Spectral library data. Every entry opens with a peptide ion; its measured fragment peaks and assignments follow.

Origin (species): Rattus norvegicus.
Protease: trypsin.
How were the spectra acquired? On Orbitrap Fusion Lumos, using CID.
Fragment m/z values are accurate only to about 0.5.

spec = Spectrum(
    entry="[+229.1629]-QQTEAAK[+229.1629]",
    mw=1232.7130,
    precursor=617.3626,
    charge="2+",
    msms=[(1079.62, 21), (1078.58, 17), (1077.60, 63), (1076.60, 50), (1075.60, 35), (1060.50, 5), (1059.54, 8), (1058.63, 5), (1004.54, 19), (987.55, 5), (986.52, 4), (876.46, 44, "y6"), (859.46, 16), (858.45, 34, "b6"), (787.41, 20, "b5"), (748.42, 34, "y5"), (716.36, 35, "b4"), (688.32, 5, "a4"), (647.37, 21, "y4"), (643.33, 6), (611.22, 5), (608.60, 100, "p-H2O++"), (605.24, 4), (602.33, 4), (601.03, 5), (600.29, 42), (599.29, 34), (596.63, 4), (595.46, 27), (594.74, 3), (594.13, 7), (593.02, 7), (591.19, 7), (590.32, 4), (587.32, 16, "b3"), (586.40, 8), (585.39, 30), (584.40, 9), (583.35, 5), (582.31, 13), (581.21, 6), (572.61, 4), (569.32, 4, "b3-H2O"), (567.14, 5), (565.22, 5), (560.31, 5), (559.45, 6, "a3"), (557.28, 4), (543.27, 4), (539.37, 5), (538.54, 7), (518.35, 40, "y3"), (516.45, 4), (486.25, 25, "b2"), (472.29, 4), (458.31, 4, "a2"), (447.30, 17, "y2"), (415.23, 5), (376.28, 25, "y1"), (358.25, 34, "b1"), (330.25, 12, "a1"), (303.24, 13), (247.16, 4), (230.26, 23)]
)
Assignment confidence: confident, 99%

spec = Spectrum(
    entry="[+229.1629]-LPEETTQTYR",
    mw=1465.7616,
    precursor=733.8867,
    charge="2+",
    msms=[(1312.64, 4), (1311.65, 4), (1310.72, 9), (1309.63, 8), (1308.66, 4), (1292.69, 5, "b9"), (1291.66, 2), (1274.70, 2, "b9-H2O"), (1237.65, 5), (1129.63, 4, "b8"), (1125.57, 8, "y9 M+1"), (1124.53, 100, "y9"), (1122.61, 2), (1121.58, 2), (1111.60, 1), (1106.54, 2), (1080.47, 2), (1064.56, 2), (1063.57, 2), (1028.52, 4, "b7"), (1027.41, 1), (981.47, 2), (900.52, 3, "b6"), (898.42, 10, "y7"), (895.46, 2), (894.39, 2), (877.06, 2), (871.46, 2), (799.40, 2, "b5"), (769.36, 8, "y6"), (751.40, 2), (725.85, 3), (724.94, 18, "p-H2O++"), (722.04, 2), (719.13, 2), (718.22, 2), (717.47, 3), (716.33, 3), (715.56, 3), (712.98, 6), (711.97, 13), (702.72, 2), (701.90, 10), (701.21, 2), (698.39, 8, "b4"), (688.73, 2), (683.82, 3), (668.05, 2), (643.19, 1), (633.52, 4), (602.35, 2), (573.24, 2), (569.31, 6, "b3"), (567.31, 2, "y4"), (562.78, 2, "y9++"), (556.30, 2), (539.08, 1), (485.25, 2), (441.83, 2), (376.30, 2), (345.19, 2), (343.27, 24, "b1"), (315.23, 12, "a1"), (230.21, 12)]
)
Assignment confidence: confident, 99%